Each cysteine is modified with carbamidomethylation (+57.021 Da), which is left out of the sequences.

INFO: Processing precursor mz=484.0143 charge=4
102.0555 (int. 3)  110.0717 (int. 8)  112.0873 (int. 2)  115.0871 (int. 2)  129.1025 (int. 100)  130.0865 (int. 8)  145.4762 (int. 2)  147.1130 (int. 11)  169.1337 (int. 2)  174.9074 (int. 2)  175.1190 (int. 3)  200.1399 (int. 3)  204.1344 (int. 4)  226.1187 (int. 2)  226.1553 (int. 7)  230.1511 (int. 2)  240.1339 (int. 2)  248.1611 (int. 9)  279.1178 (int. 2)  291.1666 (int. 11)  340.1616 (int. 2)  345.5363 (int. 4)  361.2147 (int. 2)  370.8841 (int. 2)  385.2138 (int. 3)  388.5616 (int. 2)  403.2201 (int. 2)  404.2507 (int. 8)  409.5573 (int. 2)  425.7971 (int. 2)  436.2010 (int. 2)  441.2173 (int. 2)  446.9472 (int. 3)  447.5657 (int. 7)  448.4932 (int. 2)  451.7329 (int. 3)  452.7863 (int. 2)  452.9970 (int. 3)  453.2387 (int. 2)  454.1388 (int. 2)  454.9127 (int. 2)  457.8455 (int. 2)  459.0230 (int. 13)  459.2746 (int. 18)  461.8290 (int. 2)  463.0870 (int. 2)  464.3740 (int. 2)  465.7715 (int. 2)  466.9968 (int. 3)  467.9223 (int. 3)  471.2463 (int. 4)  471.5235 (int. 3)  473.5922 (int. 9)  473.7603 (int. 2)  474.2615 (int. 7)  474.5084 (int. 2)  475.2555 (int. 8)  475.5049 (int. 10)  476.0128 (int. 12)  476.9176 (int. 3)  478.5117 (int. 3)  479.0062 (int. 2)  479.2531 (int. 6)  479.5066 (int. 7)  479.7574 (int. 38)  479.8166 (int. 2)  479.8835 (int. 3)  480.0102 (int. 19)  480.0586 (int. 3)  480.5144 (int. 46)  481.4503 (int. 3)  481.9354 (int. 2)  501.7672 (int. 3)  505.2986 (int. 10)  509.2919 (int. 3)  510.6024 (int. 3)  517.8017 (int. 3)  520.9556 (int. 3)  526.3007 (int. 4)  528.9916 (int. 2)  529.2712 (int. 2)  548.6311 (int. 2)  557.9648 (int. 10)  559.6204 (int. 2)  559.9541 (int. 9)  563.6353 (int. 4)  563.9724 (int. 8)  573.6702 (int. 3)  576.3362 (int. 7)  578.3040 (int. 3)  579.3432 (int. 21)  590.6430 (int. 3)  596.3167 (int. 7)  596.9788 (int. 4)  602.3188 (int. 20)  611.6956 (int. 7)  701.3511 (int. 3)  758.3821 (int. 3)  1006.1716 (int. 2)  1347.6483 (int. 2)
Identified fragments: 147.1130 y1 +K; 204.1344 y2 +G; 291.1666 y3 +S; 404.2507 y4 +L; 505.2986 y5 +T; 576.3362 y6 +A; 473.5922 y13^3; 559.6204 y15^3 +EE; 602.3188 y16^3 +K; 129.1025 b2^2 +KK; 453.2387 b11^3; 476.9176 b12^3 +A; 510.6024 b13^3 +T; 596.3167 b16^3 +LSG; 130.0865 y1-NH3; 479.7574 precursor-NH3^4; 102.0555 imm(E); 112.0873 imm(R-NH3); 480.0102 precursor-NH3^4 M+1
Likeliest peptide: KKEEERKAKDDATLSGK, probability 0.99
Mods: none
Elemental formula: C80H141N25O30
Precursor mass error: +0.2 ppm
Matched intensity: 42%
Cleavages seen: 9 of 16
Source protein: 28 kDa heat- and acid-stable phosphoprotein (PDAP1, Q13442)
Position in protein: 156-172
Measured neutral mass: 1932.028 Da

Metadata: The sample was sourced from Homo sapiens. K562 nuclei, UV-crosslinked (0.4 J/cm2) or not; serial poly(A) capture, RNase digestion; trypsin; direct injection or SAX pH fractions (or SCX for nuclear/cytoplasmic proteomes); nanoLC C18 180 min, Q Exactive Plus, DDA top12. Digested with trypsin. For these spectra the fragmentation method was HCD.